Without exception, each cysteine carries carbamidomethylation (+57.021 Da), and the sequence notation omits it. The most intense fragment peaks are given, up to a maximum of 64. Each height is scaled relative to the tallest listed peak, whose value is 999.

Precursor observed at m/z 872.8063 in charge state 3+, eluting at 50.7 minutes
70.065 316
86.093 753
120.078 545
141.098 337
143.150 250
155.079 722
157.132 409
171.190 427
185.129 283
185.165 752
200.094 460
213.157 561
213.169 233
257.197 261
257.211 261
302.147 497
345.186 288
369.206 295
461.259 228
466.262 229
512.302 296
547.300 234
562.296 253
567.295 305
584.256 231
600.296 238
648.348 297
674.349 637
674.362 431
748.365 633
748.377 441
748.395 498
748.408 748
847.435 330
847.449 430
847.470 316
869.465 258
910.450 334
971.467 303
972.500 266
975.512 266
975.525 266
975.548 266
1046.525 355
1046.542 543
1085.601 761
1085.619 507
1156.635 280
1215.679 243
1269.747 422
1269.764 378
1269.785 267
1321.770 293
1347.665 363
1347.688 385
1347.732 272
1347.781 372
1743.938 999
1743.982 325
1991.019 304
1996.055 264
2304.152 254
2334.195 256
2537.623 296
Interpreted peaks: y8 748.377 | y9 847.449 | y10 975.512 | y11 1046.542 | y14 1347.688 | y14²⁺ 674.349 | b2 185.129 | b12 1156.635 | a2 157.132 | P immonium 70.065 | F immonium 120.078
Best match: ALPAGLVKDFSGLPGFAQVSVTDAAGK - 90%
Mods: none; Mass error: +0.4 ppm; Share of listed intensity explained: 18%; Bond coverage: 7 of 26; Species: Streptomyces globisporus

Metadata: Material from Streptomyces globisporus was analysed. Recorded for this sample: strain: M1 (rhizosphere isolate); material: mycelium (intracellular proteins); time: 3 days; extract: tryptic/Lys-C peptides of TCA-precipitated protein. The proteins were cleaved with trypsin. Instrument used: TripleTOF 5600.